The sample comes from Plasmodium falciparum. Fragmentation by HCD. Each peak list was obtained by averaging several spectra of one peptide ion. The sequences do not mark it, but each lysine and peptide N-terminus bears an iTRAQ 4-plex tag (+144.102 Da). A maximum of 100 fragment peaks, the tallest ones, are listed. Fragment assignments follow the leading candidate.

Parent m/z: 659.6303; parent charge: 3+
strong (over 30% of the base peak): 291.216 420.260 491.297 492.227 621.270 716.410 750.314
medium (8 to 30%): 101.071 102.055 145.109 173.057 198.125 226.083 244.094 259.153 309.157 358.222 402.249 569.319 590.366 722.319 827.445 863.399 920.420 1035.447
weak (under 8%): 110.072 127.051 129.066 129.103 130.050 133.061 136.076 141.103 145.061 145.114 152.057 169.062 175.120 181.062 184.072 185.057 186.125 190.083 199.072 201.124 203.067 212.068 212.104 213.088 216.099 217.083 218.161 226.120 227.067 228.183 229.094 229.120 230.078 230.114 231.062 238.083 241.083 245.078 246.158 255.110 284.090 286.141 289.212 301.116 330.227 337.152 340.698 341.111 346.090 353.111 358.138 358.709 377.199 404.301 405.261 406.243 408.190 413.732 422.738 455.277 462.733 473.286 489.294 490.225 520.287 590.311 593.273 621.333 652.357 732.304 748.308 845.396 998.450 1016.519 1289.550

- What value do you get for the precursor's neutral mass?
  That works out to 1975.869 Da: (m/z − 1.00728) × 3.

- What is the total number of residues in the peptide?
  It has 15 residues.

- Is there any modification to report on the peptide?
  Yes. Mods: phosphorylation on S11.

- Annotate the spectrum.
  y1 +K (291.216); y2 +E (420.260); y3 +A (491.297); y4 +V (590.366); b1 +T (246.158); b2 +M (377.199); b3 +D (492.227); b4 +E (621.270); b5 +E (750.314); b6 +I (863.399); b7 +G (920.420); b8 +D (1035.447); y2-H2O (402.249); y3-H2O (473.286); y6-H3PO4 (716.410); y6-H3PO4++ (358.709); y7-H3PO4++ (422.738); y9-H3PO4 (1016.519); b5-H2O (732.304); b6-H2O (845.396); b11-H3PO4 (1289.550); a1 (218.161); a4 (593.273); a5 (722.319); int GD-CO (145.061); int GD (173.057); int DQ-CO (216.099); int DE-CO (217.083); int DE-H2O (227.067); int DQ (244.094); int DE (245.078); int IGD (286.141); int GDQ (301.116); int GDQG (358.138); imm Q (101.071); imm E (102.055); cleaved tag (145.109)

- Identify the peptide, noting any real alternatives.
  TMDEEIGDQGS[Phospho]VAEK, almost certain, 99%

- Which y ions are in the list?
  y1, y2, y3 and y4.